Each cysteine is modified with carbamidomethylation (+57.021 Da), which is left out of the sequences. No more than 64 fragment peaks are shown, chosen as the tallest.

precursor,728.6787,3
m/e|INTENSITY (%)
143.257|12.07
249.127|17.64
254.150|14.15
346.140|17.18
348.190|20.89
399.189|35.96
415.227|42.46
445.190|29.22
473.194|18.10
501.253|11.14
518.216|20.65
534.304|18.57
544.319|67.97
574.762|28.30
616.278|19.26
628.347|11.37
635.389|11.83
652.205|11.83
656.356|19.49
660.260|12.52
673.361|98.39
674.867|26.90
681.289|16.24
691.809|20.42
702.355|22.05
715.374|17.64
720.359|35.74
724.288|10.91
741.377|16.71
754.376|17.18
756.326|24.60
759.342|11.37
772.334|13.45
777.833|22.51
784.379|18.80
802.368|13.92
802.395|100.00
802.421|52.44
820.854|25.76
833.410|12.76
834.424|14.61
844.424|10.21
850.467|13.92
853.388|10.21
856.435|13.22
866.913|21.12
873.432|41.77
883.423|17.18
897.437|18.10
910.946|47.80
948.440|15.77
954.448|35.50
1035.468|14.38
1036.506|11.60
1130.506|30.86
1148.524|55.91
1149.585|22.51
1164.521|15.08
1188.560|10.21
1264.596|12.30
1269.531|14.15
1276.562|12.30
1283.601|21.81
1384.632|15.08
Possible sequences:
1. EFSAQDNKDLYAEEVAAQR (secure)
Modified residues: none; Molecular formula: C93H142N26O35; Calculated mass: 2183.0131 Da; Error: +0.5 ppm; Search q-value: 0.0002; Neutral mass: 2183.014 Da; Order not fixed by the main ion series: E1-F2, A4-K8, V15-R19
Peak labels: 544.32 [y5], 673.36 [y6 +E], 802.40 [y7 +E], 873.43 [y8 +A], 1036.51 [y9 +Y], 1149.59 [y10 +L], 1264.60 [y11 +D], 910.95 [y16++], 954.45 [y17++ +S], 518.22 [b9++], 1148.52 [b10 +L], 574.76 [b10++], 691.81 [b12++ +YA], 756.33 [b13++ +E], 820.85 [b14++ +E], 866.91 [y15-NH3++], 346.14 [b3-H2O], 660.26 [b6-H2O], 1130.51 [b10-H2O], 249.13 [a2], 348.19 [internal LYA], 473.19 [internal DNKD]

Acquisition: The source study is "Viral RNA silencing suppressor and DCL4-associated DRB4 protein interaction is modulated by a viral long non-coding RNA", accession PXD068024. Species sampled: Nicotiana benthamiana. Sample details: material: leaf; treatment: TurboID-EYFP-p14 (bait); extract: streptavidin enrichment of biotinylated proteins; dose: 200 µM biotin; time: 40 h post-infiltration plus 6 h biotin; method: timsTOF Pro 2, DDA. Protease used: trypsin.